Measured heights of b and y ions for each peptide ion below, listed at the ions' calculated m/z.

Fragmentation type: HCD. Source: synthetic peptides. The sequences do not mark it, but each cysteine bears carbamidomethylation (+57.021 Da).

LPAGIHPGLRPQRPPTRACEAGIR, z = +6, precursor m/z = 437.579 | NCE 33
175.119 (int. 20) [y1]
211.144 (int. 3) [b2]
288.203 (int. 2) [y2]
339.203 (int. 8) [b4]
345.224 (int. 12) [y3]
409.880 (int. 4) [y11+++]
416.262 (int. 13) [y4]
536.951 (int. 9) [y14+++]
545.304 (int. 4) [y5]
565.790 (int. 5) [y10++]
614.317 (int. 40) [y11++]
645.687 (int. 7) [y17+++]
678.038 (int. 100) [y18+++]
723.724 (int. 11) [y19+++]
776.372 (int. 3) [y7]

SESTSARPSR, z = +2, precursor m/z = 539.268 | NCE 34
175.119 (int. 100) [y1]
217.082 (int. 22) [b2]
304.114 (int. 4) [b3]
359.204 (int. 18) [y3]
431.230 (int. 55) [y8++]
719.332 (int. 3) [b7]
903.417 (int. 32) [b9]

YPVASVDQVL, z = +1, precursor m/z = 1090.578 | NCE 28
261.123 (int. 43) [b2]
360.192 (int. 36) [b3]
431.229 (int. 68) [b4]
518.261 (int. 46) [b5]
617.329 (int. 45) [b6]
732.356 (int. 100) [b7]

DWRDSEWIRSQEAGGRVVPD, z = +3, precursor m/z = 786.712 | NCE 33
134.045 (int. 10) [y1]
231.098 (int. 100) [y2]
302.114 (int. 11) [b2]
330.166 (int. 10) [y3]
458.215 (int. 10) [b3]
573.242 (int. 18) [b4]
622.794 (int. 9) [b9++]
635.829 (int. 14) [y12++]
692.371 (int. 11) [y13++]
699.378 (int. 13) [y7]
770.416 (int. 30) [y8]
785.410 (int. 34) [y14++]
789.316 (int. 22) [b6]
794.861 (int. 9) [b12++]
830.379 (int. 10) [b13++]
893.448 (int. 48) [y16++]
899.458 (int. 17) [y9]
950.961 (int. 46) [y17++]
975.396 (int. 14) [b7]
1114.549 (int. 19) [y11]